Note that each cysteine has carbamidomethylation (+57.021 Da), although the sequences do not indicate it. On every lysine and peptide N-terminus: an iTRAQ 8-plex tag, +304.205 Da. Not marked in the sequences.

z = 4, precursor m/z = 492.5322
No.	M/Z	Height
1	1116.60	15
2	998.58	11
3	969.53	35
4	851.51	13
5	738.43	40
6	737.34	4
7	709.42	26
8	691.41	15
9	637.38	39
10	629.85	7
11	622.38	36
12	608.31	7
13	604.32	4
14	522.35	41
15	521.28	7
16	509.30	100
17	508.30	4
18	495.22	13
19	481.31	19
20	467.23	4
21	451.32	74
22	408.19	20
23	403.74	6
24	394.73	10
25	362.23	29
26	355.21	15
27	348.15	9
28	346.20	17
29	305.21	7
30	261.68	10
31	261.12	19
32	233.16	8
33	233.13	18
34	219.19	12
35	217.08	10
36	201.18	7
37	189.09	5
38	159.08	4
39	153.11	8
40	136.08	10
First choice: GFISPYFITDAK 0.99
Chemical formula: C80[13C]14H143N19[15N]2O24
Error: -1.4 ppm
Explained intensity: 85%
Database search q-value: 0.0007
Marked peaks: 136.08 (imm(Y)) | 189.09 (int TD-CO) | 217.08 (int TD) | 233.13 (int PY-CO) | 261.12 (int PY) | 261.68 (y2 2+) | 305.21 (intact tag) | 348.15 (int SPY) | 362.23 (b1) | 408.19 (int PYF) | 451.32 (y1) | 481.31 (a2) | 495.22 (int SPYF) | 509.30 (b2) | 521.28 (int PYFI) | 522.35 (y2) | 622.38 (b3) | 629.85 (y8 2+) | 637.38 (y3) | 691.41 (b4-H2O) | 709.42 (b4) | 737.34 (int PYFITD) | 738.43 (y4) | 851.51 (y5) | 969.53 (b6) | 998.58 (y6) | 1116.60 (b7)

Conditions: organism=Phaeodactylum tricornutum. Sample details: material: cells. Digestion protease: trypsin. The peptides were measured on LTQ Orbitrap Velos.